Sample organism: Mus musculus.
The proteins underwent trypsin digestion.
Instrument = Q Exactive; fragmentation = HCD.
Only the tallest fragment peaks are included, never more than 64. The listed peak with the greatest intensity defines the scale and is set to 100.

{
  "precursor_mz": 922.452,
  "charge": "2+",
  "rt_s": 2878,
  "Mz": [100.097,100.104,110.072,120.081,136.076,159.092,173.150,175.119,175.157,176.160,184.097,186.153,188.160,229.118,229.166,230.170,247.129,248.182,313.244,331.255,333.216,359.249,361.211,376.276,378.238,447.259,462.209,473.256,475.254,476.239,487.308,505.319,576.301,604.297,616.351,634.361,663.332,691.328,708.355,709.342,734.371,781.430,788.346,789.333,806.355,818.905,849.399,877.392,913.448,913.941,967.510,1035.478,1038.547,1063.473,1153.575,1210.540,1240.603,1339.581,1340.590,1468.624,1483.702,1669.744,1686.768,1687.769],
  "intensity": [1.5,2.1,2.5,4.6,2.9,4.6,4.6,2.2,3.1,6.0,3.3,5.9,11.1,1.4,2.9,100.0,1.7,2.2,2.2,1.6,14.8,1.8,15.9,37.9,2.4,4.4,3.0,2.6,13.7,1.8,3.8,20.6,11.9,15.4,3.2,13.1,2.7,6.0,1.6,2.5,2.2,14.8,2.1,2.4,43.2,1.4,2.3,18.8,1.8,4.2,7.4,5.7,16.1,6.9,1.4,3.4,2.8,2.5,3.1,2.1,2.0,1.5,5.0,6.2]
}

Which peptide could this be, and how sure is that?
{"(tmt)-MNESDAWFEEK(tmt)": "99%"}

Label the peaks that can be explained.
* 120.081 = imm F
* 159.092 = imm W
* 230.170 = cleaved tag
* 333.216 = a1+
* 359.249 = y1-NH3+
* 361.211 = b1+
* 376.276 = y1+
* 447.259 = a2+
* 475.254 = b2+
* 487.308 = y2-H2O+
* 505.319 = y2+
* 576.301 = a3+
* 604.297 = b3+
* 616.351 = y3-H2O+
* 634.361 = y3+
* 663.332 = a4+
* 691.328 = b4+
* 781.430 = y4+
* 788.346 = b5-H2O+
* 789.333 = b5-NH3+
* 806.355 = b5+
* 849.399 = a6+
* 877.392 = b6+
* 913.448 = precursor-H2O++
* 913.941 = precursor-NH3++
* 967.510 = y5+
* 1035.478 = a7+
* 1038.547 = y6+
* 1063.473 = b7+
* 1153.575 = y7+
* 1210.540 = b8+
* 1240.603 = y8+
* 1339.581 = b9+
* 1340.590 = b9+ M+1
* 1468.624 = b10+
* 1483.702 = y10+